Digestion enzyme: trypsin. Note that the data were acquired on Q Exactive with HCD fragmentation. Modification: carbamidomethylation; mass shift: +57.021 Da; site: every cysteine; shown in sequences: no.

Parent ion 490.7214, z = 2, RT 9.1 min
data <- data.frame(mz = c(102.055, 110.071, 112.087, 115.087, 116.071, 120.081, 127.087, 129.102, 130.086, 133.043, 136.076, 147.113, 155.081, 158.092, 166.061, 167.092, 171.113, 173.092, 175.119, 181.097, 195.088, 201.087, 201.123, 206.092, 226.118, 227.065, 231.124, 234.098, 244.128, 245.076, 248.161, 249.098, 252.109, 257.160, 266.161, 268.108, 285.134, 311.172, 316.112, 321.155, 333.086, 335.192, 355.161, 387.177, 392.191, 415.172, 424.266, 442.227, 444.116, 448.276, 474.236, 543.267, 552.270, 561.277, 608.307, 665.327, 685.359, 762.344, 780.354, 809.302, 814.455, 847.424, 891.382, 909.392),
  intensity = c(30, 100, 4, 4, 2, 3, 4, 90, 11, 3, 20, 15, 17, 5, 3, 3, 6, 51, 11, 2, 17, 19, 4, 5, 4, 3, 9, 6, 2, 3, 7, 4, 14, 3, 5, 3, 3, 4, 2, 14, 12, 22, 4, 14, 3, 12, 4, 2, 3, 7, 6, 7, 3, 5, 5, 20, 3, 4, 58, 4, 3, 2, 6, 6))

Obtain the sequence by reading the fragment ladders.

Charge 2+ and m/z 490.7214 put the neutral mass of the precursor at 979.428 Da.

Stepping through the y ions from the C-terminus, beginning from water plus a proton (19.018):
y1 147.113: +128.095 = K
y2 248.161: +101.048 = T
y3 335.192: +87.031 = S
y4 448.276: +113.084 = L/I
y5 608.307: +160.031 = C(+57.02)
y6 665.327: +57.020 = G
y7 780.354: +115.027 = D
y8 909.392: +129.038 = E
MH+ minus the last y ion: 71.04 = A

b series, read from the N-terminus, starting from a proton (1.007):
b2 201.087: +200.080 = a gap, perhaps A + E
b3 316.112: +115.025 = D

Peptide matched to the spectrum: AEDGCISTK, computed mass 979.428 Da. The mass differences alone cannot distinguish L from I.

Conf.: 0.99
Labelled peaks: y(1)-H2O 129.102, y(7) 780.354, a(2) 173.092, immonium E 102.055, y(3) 335.192, y(6) 665.327, b(2) 201.087, y(1) 147.113, internal DGC 333.086, y(1)-NH3 130.086, y(4) 448.276, y(2) 248.161, y(8) 909.392, y(8)-H2O 891.382, y(5) 608.307, y(7)-H2O 762.344, immonium C(cam) 133.043, b(3) 316.112